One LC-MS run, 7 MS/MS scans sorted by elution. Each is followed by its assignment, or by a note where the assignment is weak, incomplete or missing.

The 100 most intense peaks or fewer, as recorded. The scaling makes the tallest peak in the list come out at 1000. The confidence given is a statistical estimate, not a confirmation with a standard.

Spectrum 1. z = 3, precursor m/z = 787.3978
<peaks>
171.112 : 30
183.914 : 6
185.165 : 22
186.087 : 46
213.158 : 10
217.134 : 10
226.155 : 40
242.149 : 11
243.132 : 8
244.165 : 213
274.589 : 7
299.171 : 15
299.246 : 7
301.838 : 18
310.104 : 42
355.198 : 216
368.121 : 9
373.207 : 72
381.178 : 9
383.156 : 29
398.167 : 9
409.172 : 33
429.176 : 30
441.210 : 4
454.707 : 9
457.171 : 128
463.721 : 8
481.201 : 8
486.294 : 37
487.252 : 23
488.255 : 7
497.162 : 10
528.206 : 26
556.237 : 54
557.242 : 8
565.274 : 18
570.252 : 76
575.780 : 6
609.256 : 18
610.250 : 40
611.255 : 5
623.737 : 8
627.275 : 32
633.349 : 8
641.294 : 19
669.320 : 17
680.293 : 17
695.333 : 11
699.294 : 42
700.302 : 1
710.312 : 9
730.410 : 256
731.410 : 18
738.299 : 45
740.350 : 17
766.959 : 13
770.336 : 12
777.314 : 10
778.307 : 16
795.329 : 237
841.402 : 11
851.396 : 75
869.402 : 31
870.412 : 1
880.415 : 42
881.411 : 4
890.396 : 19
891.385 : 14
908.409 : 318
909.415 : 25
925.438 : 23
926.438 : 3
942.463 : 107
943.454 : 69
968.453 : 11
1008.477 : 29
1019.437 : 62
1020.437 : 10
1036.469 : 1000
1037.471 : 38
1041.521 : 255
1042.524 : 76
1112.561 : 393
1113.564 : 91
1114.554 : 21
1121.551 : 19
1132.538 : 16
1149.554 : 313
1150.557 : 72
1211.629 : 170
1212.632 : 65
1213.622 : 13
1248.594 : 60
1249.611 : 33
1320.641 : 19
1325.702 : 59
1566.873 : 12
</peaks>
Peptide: NAIEHDDIQIVAVN[Ammonia-loss]DPFIEPK
Assignment confidence: 0.75
Could also be: none close
Precursor neutral mass: 2359.172 Da
Marked peaks:
int(VA)	171.112
int(IV-28)	185.165
b2	186.087
int(IV)	213.158
y2-18	226.155
int(IQ)	242.149
int(IE)	243.132
y2	244.165
b3	299.171
int(N[Ammonia-loss]DP)	310.104
y3-18	355.198
int(HDD)	368.121
y3	373.207
int(AVN[Ammonia-loss]D)	383.156
b7^2+	398.167
int(VN[Ammonia-loss]DP)	409.172
b8^2+	454.707
int(N[Ammonia-loss]DPF)	457.171
int(HDDI)	481.201
y4	486.294
int(PFIE)	487.252
int(PFIE) M+1	488.255
int(EHDD)	497.162
b5	565.274
b6	680.293
y6	730.410
y6 M+1	731.410
b7-18	777.314
b7-17	778.307
b7	795.329
a8	880.415
a8 M+1	881.411
b8-18	890.396
b8-17	891.385
b8	908.409
b8 M+1	909.415
y8-17	925.438
y8-17 M+1	926.438
y8	942.463
a9	1008.477
b9-17	1019.437
b9-17 M+1	1020.437
b9	1036.469
b9 M+1	1037.471
y9	1041.521
y9 M+1	1042.524
y10	1112.561
y10 M+1	1113.564
a10	1121.551
b10-17	1132.538
b10	1149.554
b10 M+1	1150.557
y11	1211.629
y11 M+1	1212.632

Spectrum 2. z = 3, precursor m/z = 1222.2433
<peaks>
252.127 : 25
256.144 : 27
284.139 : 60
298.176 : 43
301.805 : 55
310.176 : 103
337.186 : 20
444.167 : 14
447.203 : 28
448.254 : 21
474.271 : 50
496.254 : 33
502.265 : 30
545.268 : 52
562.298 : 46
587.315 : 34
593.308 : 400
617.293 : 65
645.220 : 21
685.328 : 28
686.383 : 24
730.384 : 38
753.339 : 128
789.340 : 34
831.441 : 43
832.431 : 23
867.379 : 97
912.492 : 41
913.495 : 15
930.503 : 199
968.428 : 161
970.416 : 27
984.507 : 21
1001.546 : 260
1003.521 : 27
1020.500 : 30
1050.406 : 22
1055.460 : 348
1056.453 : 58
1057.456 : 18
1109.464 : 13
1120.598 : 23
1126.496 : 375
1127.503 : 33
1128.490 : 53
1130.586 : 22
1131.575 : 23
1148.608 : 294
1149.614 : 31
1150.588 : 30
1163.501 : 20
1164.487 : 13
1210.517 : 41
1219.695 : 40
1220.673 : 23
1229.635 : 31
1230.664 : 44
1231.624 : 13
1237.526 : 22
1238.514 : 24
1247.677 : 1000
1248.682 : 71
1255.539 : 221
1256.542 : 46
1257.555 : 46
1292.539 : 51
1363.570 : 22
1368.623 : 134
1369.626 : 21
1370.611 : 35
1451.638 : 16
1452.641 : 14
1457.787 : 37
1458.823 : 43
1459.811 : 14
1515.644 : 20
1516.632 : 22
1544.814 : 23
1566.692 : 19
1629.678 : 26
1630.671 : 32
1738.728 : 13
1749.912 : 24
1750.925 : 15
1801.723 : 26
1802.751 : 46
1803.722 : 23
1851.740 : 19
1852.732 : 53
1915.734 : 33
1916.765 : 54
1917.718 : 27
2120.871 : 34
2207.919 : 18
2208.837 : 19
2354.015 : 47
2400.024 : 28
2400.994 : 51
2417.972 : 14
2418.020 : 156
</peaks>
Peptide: KVGYNPATVAFVPISGFN[Deamidated]GDNM[Oxidation]LEASTNC[Carbamidomethyl]PWYK
Assignment confidence: 0.65
Could also be: KVGYNPATVAFVPISGFNGDN[Deamidated]M[Oxidation]LEASTNC[Carbamidomethyl]PWYK - 0.35
Precursor neutral mass: 3663.708 Da
Marked peaks, taking the likeliest candidate:
int(PW-28)	256.144
int(PW)	284.139
int(PIS)	298.176
y2	310.176
int(C[Carbamidomethyl]PW)	444.167
int(PWY)	447.203
b4	448.254
y3	496.254
int(PISGF)	502.265
b5-17	545.268
b5	562.298
int(PATVAF)	587.315
y4	593.308
int(PISGFN[Deamidated])	617.293
b7	730.384
y5	753.339
b8	831.441
y6	867.379
b9-18	912.492
b9-18 M+1	913.495
b9	930.503
y7	968.428
b10-17	984.507
b10	1001.546
y8	1055.460
y9-17	1109.464
y9	1126.496
y30^3+	1127.503
b11-18	1130.586
b11-17	1131.575
b11	1148.608
b11 M+1	1149.614
y10-18	1237.526
y10-17	1238.514
b12	1247.677
b12 M+1	1248.682
y10	1255.539
y10 M+1	1256.542
y10 M+2	1257.555
y11	1368.623
y11 M+1	1369.626
y12	1515.644
y16	1916.765
y18	2120.871
y19	2207.919
y21-18	2400.024
y21-17	2400.994
y21	2418.020

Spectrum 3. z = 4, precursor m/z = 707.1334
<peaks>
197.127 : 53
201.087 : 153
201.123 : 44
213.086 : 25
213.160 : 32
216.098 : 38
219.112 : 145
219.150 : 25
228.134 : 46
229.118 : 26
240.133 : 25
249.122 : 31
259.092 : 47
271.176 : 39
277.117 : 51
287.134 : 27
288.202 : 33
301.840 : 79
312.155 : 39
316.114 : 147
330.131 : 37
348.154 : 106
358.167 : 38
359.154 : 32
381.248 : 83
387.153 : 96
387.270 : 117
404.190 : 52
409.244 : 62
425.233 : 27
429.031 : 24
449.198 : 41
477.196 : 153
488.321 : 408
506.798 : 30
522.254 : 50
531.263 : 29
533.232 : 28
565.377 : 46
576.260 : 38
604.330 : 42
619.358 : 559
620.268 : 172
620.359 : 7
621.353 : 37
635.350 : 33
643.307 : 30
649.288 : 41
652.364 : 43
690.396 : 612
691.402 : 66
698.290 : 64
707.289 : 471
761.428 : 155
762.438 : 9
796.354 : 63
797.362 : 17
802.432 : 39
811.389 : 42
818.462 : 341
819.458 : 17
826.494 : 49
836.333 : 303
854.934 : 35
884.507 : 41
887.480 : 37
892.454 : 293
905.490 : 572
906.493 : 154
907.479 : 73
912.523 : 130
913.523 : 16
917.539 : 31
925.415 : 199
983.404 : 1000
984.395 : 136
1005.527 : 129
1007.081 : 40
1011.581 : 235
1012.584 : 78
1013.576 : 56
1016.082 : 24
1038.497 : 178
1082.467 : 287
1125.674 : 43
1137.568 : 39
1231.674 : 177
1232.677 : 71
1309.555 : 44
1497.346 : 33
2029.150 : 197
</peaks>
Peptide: FAEEVGYPVLVRPSYVLSGAAMTVIR selected as M+1
Assignment confidence: 0.99
Could also be: none close
Calculated monoisotopic mass: 2823.4993 Da; Precursor neutral mass: 2824.504 Da (M+1 peak)
Marked peaks:
int(SGA)	216.098
b2	219.112
y2-17	271.176
int(SGAA)	287.134
y2	288.202
int(AEE)	330.131
b3	348.154
y3	387.270
b4	477.196
y4	488.321
int(PVLVR)	565.377
b5	576.260
y5	619.358
y5 M+1	620.359
y6	690.396
y6 M+1	691.402
y7	761.428
y7 M+1	762.438
b7	796.354
b7 M+1	797.362
y15-17^2+	802.432
y8	818.462
y8 M+1	819.458
y9-18	887.480
y9	905.490
y9 M+1	906.493
y19	2029.150

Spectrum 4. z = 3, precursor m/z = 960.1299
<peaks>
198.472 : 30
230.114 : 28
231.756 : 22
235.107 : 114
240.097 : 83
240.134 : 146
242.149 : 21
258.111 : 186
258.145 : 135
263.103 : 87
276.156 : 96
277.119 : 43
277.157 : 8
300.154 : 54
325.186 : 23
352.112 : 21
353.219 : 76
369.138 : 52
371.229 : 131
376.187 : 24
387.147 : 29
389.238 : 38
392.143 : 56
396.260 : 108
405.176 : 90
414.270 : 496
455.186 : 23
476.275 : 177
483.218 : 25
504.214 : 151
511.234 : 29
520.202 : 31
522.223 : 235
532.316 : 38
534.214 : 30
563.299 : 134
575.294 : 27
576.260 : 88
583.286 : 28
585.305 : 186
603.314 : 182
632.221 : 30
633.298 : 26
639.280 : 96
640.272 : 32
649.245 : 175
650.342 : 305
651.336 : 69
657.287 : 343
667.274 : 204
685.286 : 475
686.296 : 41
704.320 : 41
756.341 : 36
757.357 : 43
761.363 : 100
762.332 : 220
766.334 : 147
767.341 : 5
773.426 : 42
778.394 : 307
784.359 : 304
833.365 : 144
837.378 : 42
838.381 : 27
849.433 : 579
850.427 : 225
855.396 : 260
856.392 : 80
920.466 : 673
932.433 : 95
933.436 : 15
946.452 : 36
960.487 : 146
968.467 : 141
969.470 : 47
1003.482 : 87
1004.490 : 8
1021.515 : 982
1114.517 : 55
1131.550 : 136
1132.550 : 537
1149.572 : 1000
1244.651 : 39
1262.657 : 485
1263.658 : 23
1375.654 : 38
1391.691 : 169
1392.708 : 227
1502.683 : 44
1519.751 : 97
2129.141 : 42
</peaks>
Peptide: EKLC[Trioxidation]YVALDFEQEIQTAAQSSSLEK
Assignment confidence: 0.90
Could also be: none close
Calculated monoisotopic mass: 2877.3590 Da; Precursor mass error: +3.1 ppm; Precursor neutral mass: 2877.368 Da
Marked peaks:
int(QT)	230.114
int(DF-28)	235.107
int(EQ-18)	240.097
b2-18	240.134
int(IQ)	242.149
int(EQ)	258.111
b2	258.145
int(DF)	263.103
y2	276.156
int(FE)	277.119
y2 M+1	277.157
int(ALD)	300.154
b3-18	353.219
b3	371.229
int(LDF)	376.187
y3	389.238
int(DFE)	392.143
int(FEQ)	405.176
y4	476.275
b4-18	504.214
int(DFEQ)	520.202
b4	522.223
y5	563.299
y11^2+	575.294
y6-17	633.298
y6	650.342
a5	657.287
b5-18	667.274
b5	685.286
b5 M+1	686.296
y7-17	761.363
b6-18	766.334
b6-18 M+1	767.341
y7	778.394
b6	784.359
b7-18	837.378
b7-18 M+1	838.381
y8	849.433
b7	855.396
b7 M+1	856.392
y9	920.466
b8	968.467
b8 M+1	969.470
y18-18^2+	1003.482
y10	1021.515
y11-18	1131.550
y11-17	1132.550
y11	1149.572
y12-18	1244.651
y12	1262.657
y12 M+1	1263.658
y13	1391.691
y14	1519.751

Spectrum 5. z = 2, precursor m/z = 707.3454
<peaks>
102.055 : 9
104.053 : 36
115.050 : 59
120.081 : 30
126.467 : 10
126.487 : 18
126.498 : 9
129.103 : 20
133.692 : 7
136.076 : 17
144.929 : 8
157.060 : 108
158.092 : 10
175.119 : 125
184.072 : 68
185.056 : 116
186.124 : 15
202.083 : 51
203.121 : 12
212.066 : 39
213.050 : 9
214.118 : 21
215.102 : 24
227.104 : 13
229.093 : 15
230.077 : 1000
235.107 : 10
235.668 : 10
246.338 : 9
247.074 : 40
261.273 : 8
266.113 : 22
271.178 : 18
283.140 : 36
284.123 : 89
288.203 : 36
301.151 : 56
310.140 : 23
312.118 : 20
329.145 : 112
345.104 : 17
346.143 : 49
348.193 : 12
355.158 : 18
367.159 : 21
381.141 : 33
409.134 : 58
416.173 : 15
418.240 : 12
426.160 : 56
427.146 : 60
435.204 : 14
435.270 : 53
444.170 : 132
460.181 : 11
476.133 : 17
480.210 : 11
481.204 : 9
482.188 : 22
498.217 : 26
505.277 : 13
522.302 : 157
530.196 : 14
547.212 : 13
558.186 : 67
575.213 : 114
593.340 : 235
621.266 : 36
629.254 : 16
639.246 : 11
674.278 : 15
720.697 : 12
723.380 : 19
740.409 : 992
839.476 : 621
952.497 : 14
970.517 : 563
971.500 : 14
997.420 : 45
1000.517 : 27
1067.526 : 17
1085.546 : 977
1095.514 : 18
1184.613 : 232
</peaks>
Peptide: NN[Deamidated]VDMVFASFIR
Assignment confidence: 0.90
Could also be: N[Deamidated]NVDMVFASFIR - 0.05
Calculated monoisotopic mass: 1412.6758 Da; Precursor mass error: +0.3 ppm; Precursor neutral mass: 1412.676 Da
Marked peaks, taking the likeliest candidate:
immonium M	104.053
immonium F	120.081
y1-17	158.092
y1	175.119
a2	202.083
b2-18	212.066
b2-17	213.050
int(N[Deamidated]V)	215.102
b2	230.077
int(SF)	235.107
int(DM)	247.074
y2-17	271.178
y2	288.203
a3	301.151
b3-17	312.118
b3	329.145
int(VDM)	346.143
int(SFI)	348.193
y3-17	418.240
b4-18	426.160
b4-17	427.146
y3	435.270
b4	444.170
y4-17	505.277
y4	522.302
b5-17	558.186
b5	575.213
y5	593.340
b6	674.278
y6-17	723.380
y6	740.409
y7	839.476
y8	970.517
y9-18	1067.526
y9	1085.546
y10	1184.613

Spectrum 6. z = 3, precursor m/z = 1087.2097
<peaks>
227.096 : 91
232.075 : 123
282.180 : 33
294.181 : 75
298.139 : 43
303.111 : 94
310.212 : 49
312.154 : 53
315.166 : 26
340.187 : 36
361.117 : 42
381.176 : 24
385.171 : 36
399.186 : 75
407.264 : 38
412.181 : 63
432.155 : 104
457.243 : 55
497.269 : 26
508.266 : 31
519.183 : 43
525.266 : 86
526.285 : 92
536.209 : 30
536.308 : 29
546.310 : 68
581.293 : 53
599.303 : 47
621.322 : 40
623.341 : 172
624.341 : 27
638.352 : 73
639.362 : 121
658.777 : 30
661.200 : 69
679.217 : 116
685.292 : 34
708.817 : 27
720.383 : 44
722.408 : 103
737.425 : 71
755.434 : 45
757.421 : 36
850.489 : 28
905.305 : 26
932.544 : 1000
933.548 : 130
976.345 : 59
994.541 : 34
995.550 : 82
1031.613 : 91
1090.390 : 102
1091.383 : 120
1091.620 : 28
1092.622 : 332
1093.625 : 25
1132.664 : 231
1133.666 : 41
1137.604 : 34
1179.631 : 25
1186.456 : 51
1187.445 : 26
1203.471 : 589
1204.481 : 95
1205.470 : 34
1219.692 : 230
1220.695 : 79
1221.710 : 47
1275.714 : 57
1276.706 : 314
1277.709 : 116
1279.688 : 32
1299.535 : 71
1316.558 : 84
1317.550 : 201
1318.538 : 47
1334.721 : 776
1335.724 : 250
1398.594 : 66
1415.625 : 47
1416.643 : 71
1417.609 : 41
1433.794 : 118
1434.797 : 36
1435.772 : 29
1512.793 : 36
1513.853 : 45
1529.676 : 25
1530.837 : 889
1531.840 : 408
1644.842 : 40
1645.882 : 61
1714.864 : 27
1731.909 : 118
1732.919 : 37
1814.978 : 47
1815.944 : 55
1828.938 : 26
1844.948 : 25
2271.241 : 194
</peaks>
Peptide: AC[Carbamidomethyl]AESC[Carbamidomethyl]PEANILVISNPVN[Deamidated]STVPIVSEIFK
Assignment confidence: 0.99
Could also be: none close
Calculated monoisotopic mass: 3258.6152 Da; Precursor mass error: -2.4 ppm; Precursor neutral mass: 3258.607 Da
Marked peaks:
b2	232.075
y2	294.181
int(PEA)	298.139
b3	303.111
int(VPI)	310.212
int(PVN[Deamidated])	312.154
int(ISN)	315.166
int(C[Carbamidomethyl]AE)	361.117
int(PVN[Deamidated]S)	399.186
y3	407.264
int(PEAN)	412.181
b4	432.155
b5	519.183
int(PEANI)	525.266
int(PIVSE)	526.285
y4	536.308
int(PVN[Deamidated]STV)	599.303
y5	623.341
y5 M+1	624.341
int(PEANIL)	638.352
b6-18	661.200
b6	679.217
y6	722.408
b8	905.305
y8	932.544
y8 M+1	933.548
b9	976.345
y9	1031.613
b10	1090.390
y10	1132.664
y10 M+1	1133.666
b11-17	1186.456
b11	1203.471
b11 M+1	1204.481
y11	1219.692
y11 M+1	1220.695
b12-17	1299.535
b12	1316.558
y12	1334.721
y12 M+1	1335.724
b13-17	1398.594
b13	1415.625
y13	1433.794
y13 M+1	1434.797
y14	1530.837
y14 M+1	1531.840
y16	1731.909
y16 M+1	1732.919

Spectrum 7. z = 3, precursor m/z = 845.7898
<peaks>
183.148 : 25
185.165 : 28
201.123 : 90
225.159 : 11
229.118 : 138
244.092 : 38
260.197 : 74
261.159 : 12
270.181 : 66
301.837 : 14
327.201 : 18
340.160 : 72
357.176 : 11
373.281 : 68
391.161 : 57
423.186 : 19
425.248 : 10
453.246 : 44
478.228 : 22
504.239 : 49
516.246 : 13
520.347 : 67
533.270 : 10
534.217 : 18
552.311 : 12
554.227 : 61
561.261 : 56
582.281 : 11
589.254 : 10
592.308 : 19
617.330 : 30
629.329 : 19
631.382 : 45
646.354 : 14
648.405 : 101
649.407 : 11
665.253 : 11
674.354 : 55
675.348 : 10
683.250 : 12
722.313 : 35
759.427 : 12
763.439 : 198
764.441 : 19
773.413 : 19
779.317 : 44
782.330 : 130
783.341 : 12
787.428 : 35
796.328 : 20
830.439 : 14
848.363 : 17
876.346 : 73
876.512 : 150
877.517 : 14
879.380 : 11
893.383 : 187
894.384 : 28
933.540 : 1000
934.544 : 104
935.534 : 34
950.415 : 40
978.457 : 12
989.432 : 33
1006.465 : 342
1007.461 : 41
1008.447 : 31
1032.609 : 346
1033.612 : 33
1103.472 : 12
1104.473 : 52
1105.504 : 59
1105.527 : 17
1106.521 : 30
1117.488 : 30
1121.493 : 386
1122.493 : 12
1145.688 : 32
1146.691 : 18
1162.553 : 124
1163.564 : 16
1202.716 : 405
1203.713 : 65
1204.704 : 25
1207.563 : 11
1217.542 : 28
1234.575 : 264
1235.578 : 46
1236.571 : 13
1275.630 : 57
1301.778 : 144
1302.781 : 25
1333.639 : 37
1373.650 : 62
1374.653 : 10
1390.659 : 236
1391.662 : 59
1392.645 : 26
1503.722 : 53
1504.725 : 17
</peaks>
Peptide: VEPID[Dehydrated]DMPAGNIVGLVGIDQFLLK
Assignment confidence: 0.45
Could also be: VEPIDD[Dehydrated]MPAGNIVGLVGIDQFLLK - 0.45
Precursor neutral mass: 2534.348 Da
Marked peaks, taking the likeliest candidate:
a2	201.123
b2	229.118
int(DQ)	244.092
y2	260.197
int(FL)	261.159
int(IVG)	270.181
int(NIV)	327.201
int(PAGN)	340.160
int(IDQ)	357.176
y3	373.281
int(DQF)	391.161
int(PID[Dehydrated]D)	423.186
int(PAGNI)	453.246
y4	520.347
int(PAGNIV)	552.311
int(PID[Dehydrated]DM)	554.227
y5-17	631.382
y5	648.405
y5 M+1	649.407
y6	763.439
y6 M+1	764.441
b7	782.330
b7 M+1	783.341
y7	876.512
y7 M+1	877.517
b8	879.380
y8	933.540
y8 M+1	934.544
b9	950.415
b10-18	989.432
y9	1032.609
y9 M+1	1033.612
b11-18	1103.472
b11-17	1104.473
b11	1121.493
b11 M+1	1122.493
y10	1145.688
y10 M+1	1146.691
y11	1202.716
y11 M+1	1203.713
b12-17	1217.542
b12	1234.575
b12 M+1	1235.578
b12 M+2	1236.571
y12	1301.778
y12 M+1	1302.781
b13	1333.639
b14-17	1373.650
b14-17 M+1	1374.653
b14	1390.659
b14 M+1	1391.662
b15	1503.722
b15 M+1	1504.725

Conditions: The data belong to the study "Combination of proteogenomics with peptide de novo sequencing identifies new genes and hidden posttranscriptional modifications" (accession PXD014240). This one is from Sordaria macrospora. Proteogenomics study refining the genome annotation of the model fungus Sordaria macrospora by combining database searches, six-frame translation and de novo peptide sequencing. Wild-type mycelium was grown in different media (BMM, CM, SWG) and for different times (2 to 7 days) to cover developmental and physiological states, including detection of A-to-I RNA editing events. Recorded for this sample: strain: R19027 (wild type); genotype: wild type; genome: PRJNA391581; material: mycelium; time: 7 days; medium: BMM liquid medium; method: trypsin digestion, pH 8. The digestion used trypsin.